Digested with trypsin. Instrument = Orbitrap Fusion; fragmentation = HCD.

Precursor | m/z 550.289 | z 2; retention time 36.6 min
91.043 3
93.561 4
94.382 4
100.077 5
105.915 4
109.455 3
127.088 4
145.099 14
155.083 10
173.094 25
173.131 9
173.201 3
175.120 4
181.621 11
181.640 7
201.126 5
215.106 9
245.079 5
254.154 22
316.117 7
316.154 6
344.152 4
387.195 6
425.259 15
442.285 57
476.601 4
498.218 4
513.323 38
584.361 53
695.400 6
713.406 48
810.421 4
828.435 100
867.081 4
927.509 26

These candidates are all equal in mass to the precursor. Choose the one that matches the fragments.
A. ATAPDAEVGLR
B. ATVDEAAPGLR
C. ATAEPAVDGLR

B, that is, ATVDEAAPGLR.

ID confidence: high, 99%
Fragment ions:
145.099	a2
155.083	b2-18
173.094	b2
173.131	int. TV-28
175.120	y1
201.126	int. TV
215.106	int. VD
245.079	int. DE
254.154	b3-18
316.117	int. DEA
316.154	int. TVD
344.152	int. VDE
387.195	b4
425.259	y4-17
442.285	y4
513.323	y5
584.361	y6
695.400	y7-18
713.406	y7
810.421	y8-18
828.435	y8
927.509	y9